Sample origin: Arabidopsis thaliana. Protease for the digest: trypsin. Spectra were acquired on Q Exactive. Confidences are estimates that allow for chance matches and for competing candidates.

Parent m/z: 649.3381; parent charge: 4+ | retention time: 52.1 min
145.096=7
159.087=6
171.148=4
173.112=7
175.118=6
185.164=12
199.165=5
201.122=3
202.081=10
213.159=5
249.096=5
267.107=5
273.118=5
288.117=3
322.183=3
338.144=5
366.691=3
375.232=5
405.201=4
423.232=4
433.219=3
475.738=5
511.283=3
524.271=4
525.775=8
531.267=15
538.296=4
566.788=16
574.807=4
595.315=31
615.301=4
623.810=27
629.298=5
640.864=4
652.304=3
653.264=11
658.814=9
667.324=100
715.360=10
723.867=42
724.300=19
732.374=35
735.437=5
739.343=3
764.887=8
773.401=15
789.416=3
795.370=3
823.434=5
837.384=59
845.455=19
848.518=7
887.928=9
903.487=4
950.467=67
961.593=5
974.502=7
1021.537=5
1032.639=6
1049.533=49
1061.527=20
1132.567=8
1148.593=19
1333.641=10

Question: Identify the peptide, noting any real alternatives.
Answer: DDVWHALIVVISNASELHGYTVR
Match probability: 0.99

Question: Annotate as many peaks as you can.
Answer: 667.324 = y12++, 950.467 = b8, 837.384 = b7, 1049.533 = b9, 723.867 = y13++, 732.374 = y6, 595.315 = y5, 623.810 = y11++, 1061.527 = y9, 845.455 = y7, 1148.593 = b10, 724.300 = b6, 566.788 = y10++, 773.401 = y14++, 531.267 = y9++, 185.164 = internal IV-CO, 653.264 = b5, 202.081 = internal SN, 1333.641 = y12, 658.814 = y12-NH3++, 764.887 = y14-NH3++, 1132.567 = y10, 974.502 = y8, 175.118 = y1, 213.159 = internal IV, 273.118 = internal SNA, 1021.537 = a9, 375.232 = y3, 475.738 = b8++, 615.301 = y11-NH3++, 574.807 = b10++, 538.296 = y4, 423.232 = y7++, 322.183 = internal HAL, 201.122 = internal IS, 366.691 = y6++, 288.117 = internal ASE